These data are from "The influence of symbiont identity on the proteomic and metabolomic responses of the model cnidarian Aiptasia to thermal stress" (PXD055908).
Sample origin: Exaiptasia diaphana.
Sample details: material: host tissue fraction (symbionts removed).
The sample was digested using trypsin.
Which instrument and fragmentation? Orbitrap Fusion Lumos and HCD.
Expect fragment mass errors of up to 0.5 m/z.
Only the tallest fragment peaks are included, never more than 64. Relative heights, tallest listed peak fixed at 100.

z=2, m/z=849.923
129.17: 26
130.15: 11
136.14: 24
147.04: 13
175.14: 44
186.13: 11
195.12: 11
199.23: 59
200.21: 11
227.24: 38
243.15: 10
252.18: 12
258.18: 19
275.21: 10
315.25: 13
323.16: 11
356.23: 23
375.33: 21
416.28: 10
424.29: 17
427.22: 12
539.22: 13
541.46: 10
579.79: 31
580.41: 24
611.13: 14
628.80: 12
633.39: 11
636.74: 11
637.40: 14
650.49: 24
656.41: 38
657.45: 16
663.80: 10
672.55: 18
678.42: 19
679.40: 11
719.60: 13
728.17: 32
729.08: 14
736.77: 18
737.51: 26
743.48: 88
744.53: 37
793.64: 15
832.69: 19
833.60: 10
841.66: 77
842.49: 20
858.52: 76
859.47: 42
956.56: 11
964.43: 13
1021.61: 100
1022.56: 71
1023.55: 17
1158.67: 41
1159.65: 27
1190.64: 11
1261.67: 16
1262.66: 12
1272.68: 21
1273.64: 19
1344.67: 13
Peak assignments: {"y9": 1021.61, "y7": 743.48, "y8": 858.52, "y9 isotope": 1022.56, "a2": 199.23, "y1": 175.14, "y8 isotope": 859.47, "y10": 1158.67, "y6": 656.41, "b2": 227.24, "y7 isotope": 744.53, "y10^2": 579.79, "y10 isotope": 1159.65, "imm. Y": 136.14, "a6": 650.49, "b3": 356.23, "y3": 375.33, "y11": 1272.68, "b6": 678.42, "y11 isotope": 1273.64, "y12^2": 672.55, "y6 isotope": 657.45, "y14^2": 793.64, "b4": 427.22, "b8": 956.56, "b5": 541.46}
Peptide matches:
1) LIEANHYDSPAIAER (firm, 99%)
Explained intensity: 60%
Cleavages seen: 11 of 14
Protein match: Spectrin alpha chain (A0A913XIN2)
Organism: Exaiptasia diaphana
Observed mass: 1697.831 Da